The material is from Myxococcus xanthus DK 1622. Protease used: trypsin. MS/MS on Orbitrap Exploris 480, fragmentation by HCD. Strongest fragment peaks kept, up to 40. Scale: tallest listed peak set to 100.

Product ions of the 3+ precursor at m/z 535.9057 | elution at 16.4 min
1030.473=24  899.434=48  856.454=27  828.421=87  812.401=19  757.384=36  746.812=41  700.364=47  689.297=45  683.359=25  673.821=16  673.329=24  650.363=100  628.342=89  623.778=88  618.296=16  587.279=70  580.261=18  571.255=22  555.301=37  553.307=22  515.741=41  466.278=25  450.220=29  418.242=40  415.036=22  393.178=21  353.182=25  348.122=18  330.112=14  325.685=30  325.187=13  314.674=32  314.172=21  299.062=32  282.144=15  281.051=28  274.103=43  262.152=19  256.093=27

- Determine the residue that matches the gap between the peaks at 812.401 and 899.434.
  The interval measures 87.033 and matches serine (S), residue mass 87.032.

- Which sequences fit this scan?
  LDMSEMSEQHGVSR (firm, 99%)

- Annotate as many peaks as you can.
  y2 262.152; y4 418.242; y5 555.301; y6 683.359; y7 812.401; y8 899.434; y8^2 450.220; y9 1030.473; y9^2 515.741; y10^2 580.261; y11^2 623.778; y12^2 689.297; y13^2 746.812; y10-H2O^2 571.255; MSE-H2O internal 330.112; MSE internal 348.122
Further peaks fit a co-eluting peptide: ASDFPSPPPR [z=2] - b3 274.103; y4 466.278; y5 553.307; y6 650.363